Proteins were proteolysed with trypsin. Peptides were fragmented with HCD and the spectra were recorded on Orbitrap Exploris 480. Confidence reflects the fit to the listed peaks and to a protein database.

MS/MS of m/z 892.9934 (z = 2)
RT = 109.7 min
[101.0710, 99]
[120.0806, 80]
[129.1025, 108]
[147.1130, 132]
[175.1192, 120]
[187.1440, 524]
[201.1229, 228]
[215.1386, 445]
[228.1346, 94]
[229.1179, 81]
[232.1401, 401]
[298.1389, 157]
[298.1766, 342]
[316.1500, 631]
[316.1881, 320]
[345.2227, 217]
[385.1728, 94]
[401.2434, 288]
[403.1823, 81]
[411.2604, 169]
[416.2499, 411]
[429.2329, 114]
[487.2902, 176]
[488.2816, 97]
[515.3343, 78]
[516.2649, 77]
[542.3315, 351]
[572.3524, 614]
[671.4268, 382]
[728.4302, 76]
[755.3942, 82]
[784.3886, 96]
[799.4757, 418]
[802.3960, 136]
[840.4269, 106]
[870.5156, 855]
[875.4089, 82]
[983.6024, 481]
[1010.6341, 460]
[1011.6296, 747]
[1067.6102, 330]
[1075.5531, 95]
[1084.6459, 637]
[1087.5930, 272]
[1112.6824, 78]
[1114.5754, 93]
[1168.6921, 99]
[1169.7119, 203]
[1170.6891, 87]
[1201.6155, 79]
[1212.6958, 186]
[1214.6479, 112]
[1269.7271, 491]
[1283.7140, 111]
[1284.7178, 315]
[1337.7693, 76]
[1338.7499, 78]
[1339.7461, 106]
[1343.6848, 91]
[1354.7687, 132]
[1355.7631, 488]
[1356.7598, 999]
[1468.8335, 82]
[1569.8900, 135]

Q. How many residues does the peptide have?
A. 18 residues in total.

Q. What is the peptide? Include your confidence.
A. LSDISGQTLAQVGGIIGR (confidence 99%)

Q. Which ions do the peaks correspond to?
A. 1356.7598: y14; 870.5156: y9; 1084.6459: y11; 316.1500: b3; 572.3524: y6; 187.1440: internal TL-CO; 1269.7271: y13; 983.6024: y10; 215.1386: internal TL; 799.4757: y8; 232.1401: y2; 671.4268: y7; 1067.6102: y11-NH3; 201.1229: b2; 345.2227: y3; 1212.6958: y12; 298.1389: b3-H2O; 802.3960: b8; 175.1192: y1; 429.2329: b4; 1339.7461: y14-NH3; 101.0710: imm Q; 784.3886: b8-H2O; 228.1346: internal QV; 1114.5754: b11; 229.1179: internal DI; 403.1823: internal SDIS; 1338.7499: y14-H2O; 515.3343: y5; 516.2649: b5

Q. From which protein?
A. Transmembrane protein (RL2654, Q1MFY1, Rhizobium johnstonii), residues 1865 to 1882; number of other genes with the same peptide: 14.

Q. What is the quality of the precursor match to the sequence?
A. A theoretical m/z of 892.9969 puts the error at -3.9 ppm.

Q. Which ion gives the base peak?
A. m/z: 1356.7598 | Ion: y14 | Description: the last 14 residues (SGQTLAQVGGIIGR), charge 1+